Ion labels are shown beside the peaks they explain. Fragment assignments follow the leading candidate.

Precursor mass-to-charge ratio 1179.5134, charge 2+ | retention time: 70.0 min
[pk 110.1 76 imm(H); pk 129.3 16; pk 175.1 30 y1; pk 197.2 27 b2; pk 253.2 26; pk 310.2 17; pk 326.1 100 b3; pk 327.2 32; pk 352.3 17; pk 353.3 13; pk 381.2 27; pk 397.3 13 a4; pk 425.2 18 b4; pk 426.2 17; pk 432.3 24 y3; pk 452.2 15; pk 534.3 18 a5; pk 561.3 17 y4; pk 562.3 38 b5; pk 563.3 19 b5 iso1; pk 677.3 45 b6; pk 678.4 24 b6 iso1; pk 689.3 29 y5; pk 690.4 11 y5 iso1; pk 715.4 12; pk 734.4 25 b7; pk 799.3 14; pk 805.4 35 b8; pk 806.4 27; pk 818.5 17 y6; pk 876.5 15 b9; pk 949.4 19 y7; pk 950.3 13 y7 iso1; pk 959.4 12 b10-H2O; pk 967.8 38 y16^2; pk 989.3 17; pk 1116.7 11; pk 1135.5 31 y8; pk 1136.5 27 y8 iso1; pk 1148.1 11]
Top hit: (+26)-IGEVHDGAATMDWMEQEQER
Probability: 0.90
Could also be: none
Modifications: an acetaldehyde adduct on the N-terminus
Calculated monoisotopic mass: 2357.0052 Da
Error: +3.0 ppm
Intensity explained: 72%
Residues whose order the peaks leave open: I1-G2, T10-D12, Q18-E19

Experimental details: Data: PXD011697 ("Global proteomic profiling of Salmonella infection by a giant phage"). The sample derives from Salmonella phage SPN3US. The sample: material: cells; medium: M9CA medium with glucose. Proteolysis was carried out with trypsin. Run on Orbitrap Fusion Lumos. Fragments were measured at unit resolution, so match them within 0.5 m/z.